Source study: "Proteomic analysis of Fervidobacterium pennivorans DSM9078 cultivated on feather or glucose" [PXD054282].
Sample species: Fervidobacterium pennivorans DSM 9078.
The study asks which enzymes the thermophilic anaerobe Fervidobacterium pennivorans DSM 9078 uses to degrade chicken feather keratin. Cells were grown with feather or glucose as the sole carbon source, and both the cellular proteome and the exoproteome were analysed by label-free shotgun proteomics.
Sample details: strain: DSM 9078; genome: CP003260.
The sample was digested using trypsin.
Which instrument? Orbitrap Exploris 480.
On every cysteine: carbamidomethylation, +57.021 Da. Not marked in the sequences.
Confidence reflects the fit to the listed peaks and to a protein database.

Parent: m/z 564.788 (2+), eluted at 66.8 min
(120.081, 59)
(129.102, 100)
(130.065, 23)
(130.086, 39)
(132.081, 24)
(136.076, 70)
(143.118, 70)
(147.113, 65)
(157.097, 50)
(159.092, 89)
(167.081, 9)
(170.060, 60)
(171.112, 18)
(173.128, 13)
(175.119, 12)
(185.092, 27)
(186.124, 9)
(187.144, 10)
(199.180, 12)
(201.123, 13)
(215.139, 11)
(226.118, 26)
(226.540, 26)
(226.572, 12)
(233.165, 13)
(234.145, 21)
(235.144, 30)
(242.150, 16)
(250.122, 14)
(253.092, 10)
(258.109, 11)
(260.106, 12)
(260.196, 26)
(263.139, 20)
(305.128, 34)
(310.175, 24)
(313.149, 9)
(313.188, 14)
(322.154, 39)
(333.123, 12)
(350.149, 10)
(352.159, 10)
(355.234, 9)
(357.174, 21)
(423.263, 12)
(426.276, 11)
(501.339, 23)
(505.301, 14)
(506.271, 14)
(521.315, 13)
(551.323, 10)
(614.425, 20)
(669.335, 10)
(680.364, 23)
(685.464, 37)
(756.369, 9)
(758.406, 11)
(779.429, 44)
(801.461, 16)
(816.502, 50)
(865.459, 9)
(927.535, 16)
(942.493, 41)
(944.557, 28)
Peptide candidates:
1) WYVEQLYK	99%
PTMs: none
Chemical formula: C56H77N11O14
Explained intensity: 36%
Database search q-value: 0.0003
Protein match: Family 4 glycosyl hydrolase, alpha-galactosidase/6-phospho-beta-glucosidase (Ferpe_1714, H9UE27)
Protein positions: 292-299
Observed mass: 1127.561 Da
Labelled peaks: y(1)-H2O = 129.102 | y(1)-NH3 = 130.086 | Y immonium = 136.076 | y(1) = 147.113 | W immonium = 159.092 | y(2) = 310.175 | a(2) = 322.154 | b(2) = 350.149 | int(VEQ) = 357.174 | y(3) = 423.263 | y(4) = 551.323 | y(5) = 680.364 | y(6) = 779.429 | y(7) = 942.493
Likely also present: SPQMALGAIIK [z=2] - b(2) = 185.092 | y(2) = 260.196 | b(3) = 313.149 | y(5) = 501.339 | y(6) = 614.425 | y(7) = 685.464 | b(8) = 756.369 | y(8) = 816.502 | y(9) = 944.557